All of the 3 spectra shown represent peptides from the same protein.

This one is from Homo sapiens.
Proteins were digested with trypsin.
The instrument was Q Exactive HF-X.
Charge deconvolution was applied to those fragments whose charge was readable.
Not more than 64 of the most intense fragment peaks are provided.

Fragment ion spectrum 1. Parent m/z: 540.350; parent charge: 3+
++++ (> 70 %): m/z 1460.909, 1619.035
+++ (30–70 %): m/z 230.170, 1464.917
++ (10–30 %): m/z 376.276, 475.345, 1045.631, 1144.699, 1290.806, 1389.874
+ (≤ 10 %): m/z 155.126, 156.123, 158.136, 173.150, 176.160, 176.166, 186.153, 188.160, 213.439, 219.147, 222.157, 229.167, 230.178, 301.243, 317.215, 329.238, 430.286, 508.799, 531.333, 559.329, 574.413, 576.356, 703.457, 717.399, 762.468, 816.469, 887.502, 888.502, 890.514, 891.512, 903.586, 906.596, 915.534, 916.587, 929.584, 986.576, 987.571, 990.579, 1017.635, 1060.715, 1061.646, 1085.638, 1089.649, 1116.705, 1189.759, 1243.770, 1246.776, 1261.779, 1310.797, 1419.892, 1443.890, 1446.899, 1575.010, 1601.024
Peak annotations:
  376.28 y1 +K(+229.16)
  475.35 y2 +V
  574.41 y3 +V
  703.46 y4 +E
  1060.72 y5 +K(+229.16)
  1189.76 y6 +E
  1290.81 y7 +T
  329.24 b1 +(+229.16)-V
  430.29 b2 +T
  559.33 b3 +E
  916.59 b4 +K(+229.16)
  1045.63 b5 +E
  1144.70 b6 +V
  1243.77 b7 +V
  301.24 a1
  531.33 a3
  1017.64 a5
  1116.71 a6
  1619.04 precursor
  717.40 int. TEK(+229.16)E
  230.17 whole tag
Candidates, best first:
1. (+229.16)-VTEK(+229.16)EVVK(+229.16) [0.99]

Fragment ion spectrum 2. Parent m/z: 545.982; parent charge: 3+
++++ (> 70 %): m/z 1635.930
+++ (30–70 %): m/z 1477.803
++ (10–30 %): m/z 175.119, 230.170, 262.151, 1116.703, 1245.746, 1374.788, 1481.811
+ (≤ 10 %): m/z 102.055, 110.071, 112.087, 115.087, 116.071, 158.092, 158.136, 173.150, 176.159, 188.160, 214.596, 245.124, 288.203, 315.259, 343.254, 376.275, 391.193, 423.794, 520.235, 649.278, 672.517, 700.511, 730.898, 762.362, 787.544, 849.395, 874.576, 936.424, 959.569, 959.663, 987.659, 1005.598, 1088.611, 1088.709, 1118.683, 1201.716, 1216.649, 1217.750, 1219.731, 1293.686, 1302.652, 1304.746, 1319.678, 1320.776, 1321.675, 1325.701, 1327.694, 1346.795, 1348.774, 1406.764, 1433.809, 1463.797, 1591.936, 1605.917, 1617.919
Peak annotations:
  175.12 y1 +R
  262.15 y2 +S
  391.19 y3 +E
  520.24 y4 +E
  649.28 y5 +E
  762.36 y6 +L
  849.40 y7 +S
  936.42 y8 +S
  1293.69 y9 +K(+229.16)
  343.25 b1 +(+229.16)-L
  700.51 b2 +K(+229.16)
  787.54 b3 +S
  874.58 b4 +S
  987.66 b5 +L
  1116.70 b6 +E
  1245.75 b7 +E
  1374.79 b8 +E
  158.09 y1-17
  245.12 y2-17
  315.26 a1
  672.52 a2
  959.66 a5
  1088.71 a6
  1217.75 a7
  1346.80 a8
  1635.93 precursor
  102.06 immonium E
  112.09 immonium R-17
  230.17 whole tag
Candidates, best first:
1. (+229.16)-LK(+229.16)SSLEEESR [0.99]

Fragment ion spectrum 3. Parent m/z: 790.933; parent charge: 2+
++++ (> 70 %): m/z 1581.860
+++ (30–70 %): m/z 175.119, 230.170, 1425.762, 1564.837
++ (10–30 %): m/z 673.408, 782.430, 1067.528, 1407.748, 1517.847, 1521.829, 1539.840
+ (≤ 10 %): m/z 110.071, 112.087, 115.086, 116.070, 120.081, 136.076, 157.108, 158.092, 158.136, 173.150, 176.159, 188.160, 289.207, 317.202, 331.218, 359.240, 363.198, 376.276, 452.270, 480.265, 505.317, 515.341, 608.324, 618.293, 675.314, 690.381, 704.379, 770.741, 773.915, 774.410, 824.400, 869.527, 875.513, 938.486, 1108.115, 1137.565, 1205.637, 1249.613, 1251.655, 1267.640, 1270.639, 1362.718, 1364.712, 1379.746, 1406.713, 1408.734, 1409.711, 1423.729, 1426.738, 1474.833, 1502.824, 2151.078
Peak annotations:
  175.12 y1 +R
  331.22 y2 +R
  515.34 y4 +AL
  317.20 b1 +(+229.16)-S
  480.27 b2 +Y
  608.32 b3 +Q
  824.40 b5 +SE
  1137.57 b8 +LEA
  157.11 y1-18
  158.09 y1-17
  289.21 a1
  452.27 a2
  112.09 immonium R-17
  136.08 immonium Y
  230.17 whole tag
Candidates, best first:
1. (+229.16)-SYQSELEALRR [0.99]

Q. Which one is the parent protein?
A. Periplakin (PPL, O60437).